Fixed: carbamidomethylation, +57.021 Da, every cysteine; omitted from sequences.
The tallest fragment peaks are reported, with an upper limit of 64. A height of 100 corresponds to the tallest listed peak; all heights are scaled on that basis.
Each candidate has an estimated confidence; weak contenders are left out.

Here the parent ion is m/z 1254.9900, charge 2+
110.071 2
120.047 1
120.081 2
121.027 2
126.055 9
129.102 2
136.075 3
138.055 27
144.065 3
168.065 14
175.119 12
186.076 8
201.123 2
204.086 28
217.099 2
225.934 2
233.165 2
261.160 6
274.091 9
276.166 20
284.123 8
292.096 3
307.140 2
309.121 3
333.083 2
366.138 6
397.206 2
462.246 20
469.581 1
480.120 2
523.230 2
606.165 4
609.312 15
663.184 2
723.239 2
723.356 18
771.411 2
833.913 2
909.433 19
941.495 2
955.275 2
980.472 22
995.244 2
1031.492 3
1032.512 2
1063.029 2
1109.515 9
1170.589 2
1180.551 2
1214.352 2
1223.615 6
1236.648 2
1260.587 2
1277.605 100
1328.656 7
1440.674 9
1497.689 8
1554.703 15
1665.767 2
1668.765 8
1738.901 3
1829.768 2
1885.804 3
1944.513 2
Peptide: GSM[Oxidation]CGDGCNGGYPAEAWNFWTR
Match probability: 99%
PTMs: oxidation on M3; Molecular formula: C106H145N31O35S3; Precursor error: -1.1 ppm; Explained intensity: 61%; Bond coverage: 16 of 21; Protein: Cathepsin B (CTSB, P07858); Organism: Homo sapiens; Precursor neutral mass: 2507.965 Da; Residues whose order the peaks leave open: G1-M3, C4-D6, G7-C8
Fragment assignments:
- y10, 1277.605
- y7, 980.472
- y2, 276.166
- y3, 462.246
- y6, 909.433
- y5, 723.356
- y13, 1554.703
- y4, 609.312
- y1, 175.119
- y11, 1440.674
- y8, 1109.515
- y12, 1497.689
- y14, 1668.765
- b6-H2O, 606.165
- y16, 1885.804
- immonium Y, 136.075
- b3, 292.096
- y9, 1180.551
- b7-H2O, 663.184
- b9, 955.275
- int M[Oxidation]CGD, 480.120
- y10-NH3, 1260.587
- immonium F, 120.081

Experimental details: The analysed material came from Homo sapiens. Fragmented by HCD.